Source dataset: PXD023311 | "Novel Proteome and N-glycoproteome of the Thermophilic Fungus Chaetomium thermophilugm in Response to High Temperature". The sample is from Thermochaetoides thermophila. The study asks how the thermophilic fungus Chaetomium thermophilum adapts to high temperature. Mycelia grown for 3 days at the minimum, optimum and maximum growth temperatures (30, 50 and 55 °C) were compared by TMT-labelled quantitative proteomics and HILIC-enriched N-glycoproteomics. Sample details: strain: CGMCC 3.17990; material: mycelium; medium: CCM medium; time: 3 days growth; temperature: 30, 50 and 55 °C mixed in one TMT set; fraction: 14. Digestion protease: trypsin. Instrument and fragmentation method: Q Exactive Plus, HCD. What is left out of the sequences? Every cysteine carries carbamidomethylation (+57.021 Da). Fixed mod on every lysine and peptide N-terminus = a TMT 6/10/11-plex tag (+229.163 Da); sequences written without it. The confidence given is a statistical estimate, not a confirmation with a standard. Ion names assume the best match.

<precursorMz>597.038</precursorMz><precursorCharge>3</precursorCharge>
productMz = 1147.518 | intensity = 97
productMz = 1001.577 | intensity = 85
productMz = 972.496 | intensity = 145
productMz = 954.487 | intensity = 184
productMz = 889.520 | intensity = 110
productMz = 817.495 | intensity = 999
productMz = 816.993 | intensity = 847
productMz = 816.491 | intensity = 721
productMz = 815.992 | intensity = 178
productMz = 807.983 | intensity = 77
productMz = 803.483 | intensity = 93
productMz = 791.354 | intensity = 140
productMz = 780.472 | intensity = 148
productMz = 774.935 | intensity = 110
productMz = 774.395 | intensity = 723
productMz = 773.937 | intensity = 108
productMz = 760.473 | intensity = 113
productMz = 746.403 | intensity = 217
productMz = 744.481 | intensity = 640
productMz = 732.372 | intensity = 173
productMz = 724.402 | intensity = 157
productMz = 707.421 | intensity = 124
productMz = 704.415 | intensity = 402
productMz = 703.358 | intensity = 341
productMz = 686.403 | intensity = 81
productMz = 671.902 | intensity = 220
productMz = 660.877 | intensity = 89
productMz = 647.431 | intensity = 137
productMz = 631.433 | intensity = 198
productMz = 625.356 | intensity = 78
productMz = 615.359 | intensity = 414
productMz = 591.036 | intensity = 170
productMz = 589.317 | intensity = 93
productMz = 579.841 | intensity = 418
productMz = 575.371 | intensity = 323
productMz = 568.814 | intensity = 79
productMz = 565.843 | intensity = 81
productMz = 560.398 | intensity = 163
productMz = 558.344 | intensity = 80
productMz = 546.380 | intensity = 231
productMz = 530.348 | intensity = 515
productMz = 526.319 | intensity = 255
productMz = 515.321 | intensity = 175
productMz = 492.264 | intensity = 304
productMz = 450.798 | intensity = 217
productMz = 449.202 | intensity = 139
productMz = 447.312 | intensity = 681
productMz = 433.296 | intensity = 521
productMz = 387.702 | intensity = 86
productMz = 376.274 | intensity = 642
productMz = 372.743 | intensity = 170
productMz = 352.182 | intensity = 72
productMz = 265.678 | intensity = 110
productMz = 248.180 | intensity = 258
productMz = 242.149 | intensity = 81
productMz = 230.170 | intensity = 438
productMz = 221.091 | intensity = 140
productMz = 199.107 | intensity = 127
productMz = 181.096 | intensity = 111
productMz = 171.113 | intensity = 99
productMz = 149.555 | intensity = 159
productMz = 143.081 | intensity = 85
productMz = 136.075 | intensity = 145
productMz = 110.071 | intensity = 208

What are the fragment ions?
y2 447.31; y1 376.27; cleaved tag 230.17; b6^2+ 579.84; b7^2+ 615.36; b8^2+ 671.90; b4^2+ 450.80; y4 631.43; b5^2+ 515.32; p-18^3+ 591.04; y3 560.40; b9^2+ 707.42; y5 760.47; y6 889.52

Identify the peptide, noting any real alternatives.
AKLEEEALAK [99%]

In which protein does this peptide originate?
Vacuolar protein sorting-associated protein 35 (CTHT_0035730, G0S709, Chaetomium thermophilum), residues 316 to 325.

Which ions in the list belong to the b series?
b4, b5, b6, b7, b8 and b9.

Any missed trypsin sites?
Missed cleavage count: 1; located after K2.

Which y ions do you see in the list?
y1, y2, y3, y4, y5 and y6.